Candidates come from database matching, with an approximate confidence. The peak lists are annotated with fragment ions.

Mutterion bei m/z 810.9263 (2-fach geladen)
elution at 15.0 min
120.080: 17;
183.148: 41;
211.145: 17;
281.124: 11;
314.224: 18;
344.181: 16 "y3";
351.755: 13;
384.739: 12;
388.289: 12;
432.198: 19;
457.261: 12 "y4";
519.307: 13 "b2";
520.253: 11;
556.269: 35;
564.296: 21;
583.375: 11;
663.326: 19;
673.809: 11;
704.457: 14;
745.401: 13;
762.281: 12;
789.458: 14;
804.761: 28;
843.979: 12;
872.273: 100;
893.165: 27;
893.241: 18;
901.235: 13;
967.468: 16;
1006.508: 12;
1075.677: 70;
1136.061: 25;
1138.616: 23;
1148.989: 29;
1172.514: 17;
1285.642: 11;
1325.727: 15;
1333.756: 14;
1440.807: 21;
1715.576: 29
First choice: (tmtpro)-DVSC(cam)DLLGLPID
P(correct): 35%
Neutral mass: 1619.838 Da

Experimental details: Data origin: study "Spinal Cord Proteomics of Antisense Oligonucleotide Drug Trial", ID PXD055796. The sample material stems from Homo sapiens. Sample conditions: run type: fraction series; material: spinal cord tissue; extract: high-pH reversed-phase peptide fraction; fraction: 62. Cleavage enzyme: trypsin. For these measurements the instrument was Orbitrap Astral and fragmentation was done by HCD.